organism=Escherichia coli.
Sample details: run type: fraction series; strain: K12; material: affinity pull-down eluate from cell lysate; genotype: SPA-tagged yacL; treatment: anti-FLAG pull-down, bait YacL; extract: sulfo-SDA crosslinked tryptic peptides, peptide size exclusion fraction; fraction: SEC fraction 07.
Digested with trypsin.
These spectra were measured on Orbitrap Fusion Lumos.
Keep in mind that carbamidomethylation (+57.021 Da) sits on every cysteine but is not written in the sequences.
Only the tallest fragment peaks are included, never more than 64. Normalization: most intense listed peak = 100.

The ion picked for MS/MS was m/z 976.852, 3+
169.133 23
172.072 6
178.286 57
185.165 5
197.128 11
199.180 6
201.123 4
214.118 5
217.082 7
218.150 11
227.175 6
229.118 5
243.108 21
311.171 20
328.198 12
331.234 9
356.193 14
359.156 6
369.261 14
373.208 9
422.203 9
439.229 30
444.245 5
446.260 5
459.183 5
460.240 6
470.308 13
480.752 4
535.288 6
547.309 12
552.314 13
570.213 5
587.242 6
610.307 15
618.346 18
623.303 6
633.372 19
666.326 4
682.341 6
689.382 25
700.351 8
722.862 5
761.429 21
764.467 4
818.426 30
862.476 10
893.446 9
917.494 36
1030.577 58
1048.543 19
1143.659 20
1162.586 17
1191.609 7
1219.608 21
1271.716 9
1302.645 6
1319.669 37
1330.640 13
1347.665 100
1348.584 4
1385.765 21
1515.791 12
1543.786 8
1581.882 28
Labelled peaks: 218.15 (y2 +AK); 331.23 (y3 +I); 446.26 (y4 +D); 547.31 (y5 +T); 618.35 (y6 +A); 689.38 (y7 +A); 818.43 (y8 +E); 917.49 (y9 +V); 1030.58 (y10 +L); 1143.66 (y11 +I); 1271.72 (y12 +Q); 1385.77 (y13 +N); 1581.88 (y15 +PV); 369.26 (b3 +RLV); 470.31 (b4 +T); 633.37 (b5 +Y); 761.43 (b6 +Q); 862.48 (b7 +T); 1048.54 (b9 +DA); 1162.59 (b10 +N); 1219.61 (b11 +G); 610.31 (b11++); 1347.67 (b12 +Q); 722.86 (b13++ +P); 1543.79 (b14 +V); 893.45 (b16++ +NQ); 201.12 (y2-NH3); 1330.64 (b12-NH3); 1191.61 (a11); 1319.67 (a12); 1515.79 (a14); 169.13 (int PV-CO); 172.07 (int NG); 197.13 (int PV); 199.18 (int IL-CO); 214.12 (int VN); 217.08 (int TD); 227.18 (int IL); 229.12 (int VE); 243.11 (int NQ); 311.17 (int PVN); 356.19 (int NQI); 359.16 (int AATD); 439.23 (int QPVN); 552.31 (int PVNQI)
Sequence: RLVTYQTDANGQPVNQILVEAATDIAK
Confidence: 0.99
Modified residues: none; Molecular formula: C127H210N36O43; Calculated monoisotopic mass: 2927.5352 Da; Protein: Succinate--CoA ligase [ADP-forming] subunit beta (sucC, P0A838); Residues: 80-106; Taxon: Escherichia coli